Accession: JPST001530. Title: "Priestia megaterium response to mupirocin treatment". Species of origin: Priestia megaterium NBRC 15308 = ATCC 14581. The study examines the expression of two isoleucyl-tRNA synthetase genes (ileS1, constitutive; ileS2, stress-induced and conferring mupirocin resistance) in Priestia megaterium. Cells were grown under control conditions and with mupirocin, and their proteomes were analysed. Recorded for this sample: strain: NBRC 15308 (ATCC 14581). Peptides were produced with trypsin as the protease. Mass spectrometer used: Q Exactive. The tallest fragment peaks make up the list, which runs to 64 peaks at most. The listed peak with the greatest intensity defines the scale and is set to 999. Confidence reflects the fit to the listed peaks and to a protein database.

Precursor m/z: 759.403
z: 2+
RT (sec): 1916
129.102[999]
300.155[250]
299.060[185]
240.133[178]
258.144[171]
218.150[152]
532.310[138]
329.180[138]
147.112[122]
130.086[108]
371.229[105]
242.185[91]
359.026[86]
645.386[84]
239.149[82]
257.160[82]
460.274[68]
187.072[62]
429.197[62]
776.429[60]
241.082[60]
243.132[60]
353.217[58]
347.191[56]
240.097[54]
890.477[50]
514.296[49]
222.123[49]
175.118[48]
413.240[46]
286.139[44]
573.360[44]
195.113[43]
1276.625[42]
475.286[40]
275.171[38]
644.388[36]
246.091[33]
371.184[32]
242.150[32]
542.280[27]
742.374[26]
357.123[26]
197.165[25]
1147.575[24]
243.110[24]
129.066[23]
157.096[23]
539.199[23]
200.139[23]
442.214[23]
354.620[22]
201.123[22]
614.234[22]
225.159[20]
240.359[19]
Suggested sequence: LKEEQNMLGSIQK (almost certain)
Modified residues: none
Explained intensity: 54%
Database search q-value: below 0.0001
Protein: Methyl-accepting chemotaxis (MCP) signaling domain protein (BG04_807, A0A0B6AR98)
Position in protein: 251-263
Taxon: Priestia megaterium
Fragment ions: 129.102 -> y1-H2O, 130.086 -> y1-NH3, 147.112 -> y1, 225.159 -> b2-NH3, 242.185 -> b2, 257.160 -> y2-H2O, 258.144 -> y2-NH3, 275.171 -> y2, 329.180 -> internal SIQ, 353.217 -> b3-H2O, 371.229 -> b3, 475.286 -> y4, 514.296 -> y5-H2O, 532.310 -> y5, 645.386 -> y6, 742.374 -> b6, 776.429 -> y7, 890.477 -> y8, 1147.575 -> y10, 1276.625 -> y11